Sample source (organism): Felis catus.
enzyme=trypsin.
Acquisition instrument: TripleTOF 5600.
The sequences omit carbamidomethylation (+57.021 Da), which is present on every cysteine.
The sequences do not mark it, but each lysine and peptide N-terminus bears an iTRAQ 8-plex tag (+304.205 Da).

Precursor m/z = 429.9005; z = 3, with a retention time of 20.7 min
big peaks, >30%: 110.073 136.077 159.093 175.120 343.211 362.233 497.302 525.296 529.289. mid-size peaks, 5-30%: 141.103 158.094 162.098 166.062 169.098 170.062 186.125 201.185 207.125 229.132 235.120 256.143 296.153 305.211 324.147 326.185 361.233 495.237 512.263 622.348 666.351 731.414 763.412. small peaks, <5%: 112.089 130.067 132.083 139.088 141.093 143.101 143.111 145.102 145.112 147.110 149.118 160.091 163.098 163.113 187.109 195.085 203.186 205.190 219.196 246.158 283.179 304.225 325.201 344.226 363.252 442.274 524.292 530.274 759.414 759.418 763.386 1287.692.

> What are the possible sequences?
GYPHWPAR, probability 0.99

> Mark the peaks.
110.073 is imm(H), 136.077 is imm(Y), 141.103 is int PA-CO, 158.094 is y1-NH3, 159.093 is imm(W), 169.098 is int PA, 175.120 is y1, 207.125 is int PH-CO, 229.132 is y2-NH3, 235.120 is int PH, 246.158 is y2, 296.153 is int HW-CO, 324.147 is int HW, 325.201 is y3-H2O, 326.185 is y3-NH3, 343.211 is y3, 362.233 is b1, 497.302 is a2, 512.263 is y4-NH3, 525.296 is b2, 529.289 is y4, 622.348 is b3, 666.351 is y5, 731.414 is a4, 759.414 is b4, 763.412 is y6, 1287.692 is precursor

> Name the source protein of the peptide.
PC4 and SFRS1-interacting protein (PSIP1, Q66T72), residues 17 to 24 (not unique: other genes encoding it, 3).

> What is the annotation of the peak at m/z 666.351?
Assignment for m/z 666.351: y5, i.e. the last 5 residues (HWPAR), charge 1+.

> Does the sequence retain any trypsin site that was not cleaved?
The peptide contains none.